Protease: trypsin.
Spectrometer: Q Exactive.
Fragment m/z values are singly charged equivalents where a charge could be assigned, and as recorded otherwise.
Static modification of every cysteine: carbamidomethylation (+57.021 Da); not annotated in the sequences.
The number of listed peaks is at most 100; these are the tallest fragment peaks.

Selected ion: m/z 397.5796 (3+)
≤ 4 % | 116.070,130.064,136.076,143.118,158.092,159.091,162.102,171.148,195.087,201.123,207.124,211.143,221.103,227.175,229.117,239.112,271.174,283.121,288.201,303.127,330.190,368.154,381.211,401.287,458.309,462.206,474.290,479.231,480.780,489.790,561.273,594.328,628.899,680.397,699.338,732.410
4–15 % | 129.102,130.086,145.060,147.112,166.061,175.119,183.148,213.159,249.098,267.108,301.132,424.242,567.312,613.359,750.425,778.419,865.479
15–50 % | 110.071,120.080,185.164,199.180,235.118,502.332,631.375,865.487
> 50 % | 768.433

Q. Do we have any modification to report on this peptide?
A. No.

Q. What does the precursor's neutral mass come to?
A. 1189.717 Da, calculated as (m/z − 1.00728) × 3.

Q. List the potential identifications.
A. VILPHETILR
Est. probability: 99%

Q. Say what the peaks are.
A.
* 110.071 = imm H
* 158.092 = y1-NH3
* 175.119 = y1
* 183.148 = int(LP-CO)
* 185.164 = a2
* 199.180 = int(IL-CO)
* 207.124 = int(PH-CO)
* 211.143 = int(LP)
* 213.159 = b2
* 227.175 = int(IL)
* 235.118 = int(PH)
* 239.112 = int(HE-CO)
* 249.098 = int(HE-H2O)
* 267.108 = int(HE)
* 271.174 = y2-NH3
* 288.201 = y2
* 368.154 = int(HET)
* 401.287 = y3
* 424.242 = y7-H2O(2+)
* 480.780 = y8-H2O(2+)
* 489.790 = y8(2+)
* 502.332 = y4
* 613.359 = y5-H2O
* 631.375 = y5
* 750.425 = y6-H2O
* 768.433 = y6
* 865.487 = y7

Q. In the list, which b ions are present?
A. b2.

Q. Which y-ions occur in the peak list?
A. y1, y2, y3, y4, y5, y6, y7 and y8.

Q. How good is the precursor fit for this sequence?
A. Calculation gives m/z 397.5800, hence an error of -1.1 ppm.

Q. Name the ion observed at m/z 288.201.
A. m/z 288.201 is labelled y2, which refers to the last 2 residues (LR), charge 1+.